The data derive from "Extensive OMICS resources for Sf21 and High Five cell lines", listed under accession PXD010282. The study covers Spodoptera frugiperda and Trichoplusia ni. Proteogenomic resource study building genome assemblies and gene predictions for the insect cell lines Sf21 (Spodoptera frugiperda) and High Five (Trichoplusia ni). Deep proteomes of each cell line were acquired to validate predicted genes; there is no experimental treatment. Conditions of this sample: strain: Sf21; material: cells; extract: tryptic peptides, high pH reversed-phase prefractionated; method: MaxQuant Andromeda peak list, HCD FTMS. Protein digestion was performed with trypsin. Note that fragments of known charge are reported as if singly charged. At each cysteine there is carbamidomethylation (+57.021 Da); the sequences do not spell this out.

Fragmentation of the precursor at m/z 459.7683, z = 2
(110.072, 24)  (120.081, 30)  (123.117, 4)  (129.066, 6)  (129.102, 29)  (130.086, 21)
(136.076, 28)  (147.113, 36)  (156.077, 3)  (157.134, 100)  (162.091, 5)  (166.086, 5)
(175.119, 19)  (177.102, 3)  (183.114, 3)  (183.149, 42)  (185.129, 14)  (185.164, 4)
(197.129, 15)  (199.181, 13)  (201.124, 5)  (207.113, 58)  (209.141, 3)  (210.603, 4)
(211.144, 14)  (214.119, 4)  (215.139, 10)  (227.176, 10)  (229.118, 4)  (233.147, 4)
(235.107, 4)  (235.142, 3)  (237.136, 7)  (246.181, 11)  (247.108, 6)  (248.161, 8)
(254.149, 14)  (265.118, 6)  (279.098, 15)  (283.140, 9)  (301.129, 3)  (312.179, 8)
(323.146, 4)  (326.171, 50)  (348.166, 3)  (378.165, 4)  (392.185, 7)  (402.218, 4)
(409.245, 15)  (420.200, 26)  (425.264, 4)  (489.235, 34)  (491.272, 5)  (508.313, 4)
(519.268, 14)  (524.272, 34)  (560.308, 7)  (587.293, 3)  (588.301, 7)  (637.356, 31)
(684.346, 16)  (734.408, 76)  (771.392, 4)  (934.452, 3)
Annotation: 157.134 [a2] | 734.408 [y6] | 326.171 [internal PID] | 147.113 [y1] | 524.272 [y4] | 489.235 [internal PIDY] | 637.356 [y5] | 129.102 [y1-H2O] | 136.076 [immonium Y] | 130.086 [y1-NH3] | 409.245 [y3] | 185.129 [b2] | 246.181 [y2] | 588.301 [internal PIDYV] | 392.185 [internal IDY] | 378.165 [internal DYV]
Putative peptide: AIPIDYVK
Estimated probability: 0.99
Modifications: none; Chemical formula: C44H71N9O12; Specificity: one end was not made by the enzyme; Stretches of unproven order: A1-I2